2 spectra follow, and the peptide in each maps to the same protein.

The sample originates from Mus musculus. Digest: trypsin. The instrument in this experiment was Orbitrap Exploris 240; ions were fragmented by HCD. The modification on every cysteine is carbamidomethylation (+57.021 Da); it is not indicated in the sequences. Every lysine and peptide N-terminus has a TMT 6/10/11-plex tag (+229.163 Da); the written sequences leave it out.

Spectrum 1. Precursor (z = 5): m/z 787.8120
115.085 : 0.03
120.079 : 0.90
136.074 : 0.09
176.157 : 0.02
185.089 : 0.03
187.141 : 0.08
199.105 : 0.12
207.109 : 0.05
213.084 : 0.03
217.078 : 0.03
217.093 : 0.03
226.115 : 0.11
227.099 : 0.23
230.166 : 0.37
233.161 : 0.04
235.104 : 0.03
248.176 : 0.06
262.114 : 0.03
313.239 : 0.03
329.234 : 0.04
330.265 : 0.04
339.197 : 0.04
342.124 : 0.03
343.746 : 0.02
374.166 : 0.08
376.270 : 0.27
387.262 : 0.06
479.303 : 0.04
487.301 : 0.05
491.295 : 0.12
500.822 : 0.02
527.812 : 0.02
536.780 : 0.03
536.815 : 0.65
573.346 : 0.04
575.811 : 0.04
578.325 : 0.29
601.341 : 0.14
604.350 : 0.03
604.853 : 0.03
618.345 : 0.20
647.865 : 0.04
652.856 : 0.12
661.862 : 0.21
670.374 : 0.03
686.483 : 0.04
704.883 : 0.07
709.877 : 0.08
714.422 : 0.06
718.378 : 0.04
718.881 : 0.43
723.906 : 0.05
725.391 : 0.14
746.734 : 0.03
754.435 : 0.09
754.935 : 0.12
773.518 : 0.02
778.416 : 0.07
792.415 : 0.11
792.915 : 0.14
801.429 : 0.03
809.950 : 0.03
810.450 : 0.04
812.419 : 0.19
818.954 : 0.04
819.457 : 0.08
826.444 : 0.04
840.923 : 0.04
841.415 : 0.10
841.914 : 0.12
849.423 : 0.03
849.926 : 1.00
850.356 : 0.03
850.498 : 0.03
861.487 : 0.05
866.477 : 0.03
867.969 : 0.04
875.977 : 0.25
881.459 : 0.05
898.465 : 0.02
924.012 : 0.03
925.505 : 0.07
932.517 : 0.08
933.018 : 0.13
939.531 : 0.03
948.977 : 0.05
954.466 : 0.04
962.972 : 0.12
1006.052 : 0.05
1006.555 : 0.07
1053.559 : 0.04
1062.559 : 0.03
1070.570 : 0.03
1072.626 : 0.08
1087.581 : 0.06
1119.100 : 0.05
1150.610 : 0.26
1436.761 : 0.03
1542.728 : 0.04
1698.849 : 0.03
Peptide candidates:
1) VKSPSDYSNFDPEFLNEKPQLSFSDK, 0.99
Annotated peaks: imm F 120.079, imm Y 136.074, internal SP 185.089, internal PE-CO 199.105, internal SF-CO 207.109, internal DP 213.084, internal SF-H2O 217.093, internal PQ 226.115, internal PE 227.099, whole tag 230.166, internal SF 235.104, internal NF 262.114, b1+ 329.234, internal PQL 339.197, internal DPE 342.124, b2++ 343.746, internal PEF 374.166, y1+ 376.270, b3++ 387.262, b5++ 479.303, internal EK 487.301, y2+ 491.295, b6-H2O++ 527.812, b6++ 536.815, y8++ 575.811, y3+ 578.325, internal NEK 601.341, b7++ 618.345, b8-H2O++ 652.856, b8++ 661.862, b2+ 686.483, b9-H2O++ 709.877, internal LNEK 714.422, b9++ 718.881, y4+ 725.391, y9++ 754.435, y9++ 13C 754.935, b3+ 773.518, b10++ 792.415, b10++ 13C 792.915, y10-H2O++ 809.950, y10-NH3++ 810.450, y5+ 812.419, y10++ 818.954, y10++ 13C 819.457, b11-H2O++ 840.923, b11-NH3++ 841.415, b11-NH3++ 13C 841.914, b11++ 849.926, y11++ 875.977, y12-NH3++ 924.012, y6+ 925.505, y12++ 932.517, y12++ 13C 933.018, b13-NH3++ 954.466, b13++ 962.972, y13++ 1006.052, y13++ 13C 1006.555, y7+ 1053.559, y14++ 1070.570, b6+ 1072.626, y15++ 1119.100, y8+ 1150.610, b9+ 1436.761, b11+ 1698.849

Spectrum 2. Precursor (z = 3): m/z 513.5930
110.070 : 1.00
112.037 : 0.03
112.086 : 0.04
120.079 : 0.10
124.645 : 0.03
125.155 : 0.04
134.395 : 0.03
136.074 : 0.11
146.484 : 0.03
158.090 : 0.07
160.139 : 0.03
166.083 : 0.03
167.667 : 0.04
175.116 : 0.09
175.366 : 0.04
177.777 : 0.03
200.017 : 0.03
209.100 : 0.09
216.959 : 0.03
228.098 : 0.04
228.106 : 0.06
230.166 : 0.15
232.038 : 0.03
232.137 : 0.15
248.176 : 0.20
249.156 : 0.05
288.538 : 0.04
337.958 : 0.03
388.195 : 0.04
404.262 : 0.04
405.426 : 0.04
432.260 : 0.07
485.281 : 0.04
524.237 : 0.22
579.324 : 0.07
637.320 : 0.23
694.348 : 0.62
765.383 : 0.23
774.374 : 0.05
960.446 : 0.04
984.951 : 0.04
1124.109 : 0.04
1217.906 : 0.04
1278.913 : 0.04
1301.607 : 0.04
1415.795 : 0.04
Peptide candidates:
1) TTFDAHIYEGR, 0.99
Annotated peaks: imm H 110.070, imm R-NH3 112.086, imm F 120.079, imm Y 136.074, y1-NH3+ 158.090, y1+ 175.116, internal AH 209.100, whole tag 230.166, y2+ 232.137, a2+ 404.262, b2+ 432.260, y4+ 524.237, b3+ 579.324, y5+ 637.320, b4+ 694.348, b5+ 765.383, y6+ 774.374

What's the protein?
Protein kinase C delta type (Prkcd, P28867).

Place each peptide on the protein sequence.
TTFDAHIYEGR (57-67), VKSPSDYSNFDPEFLNEKPQLSFSDK (622-647).

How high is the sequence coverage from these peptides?
37 of 674 residues (5%).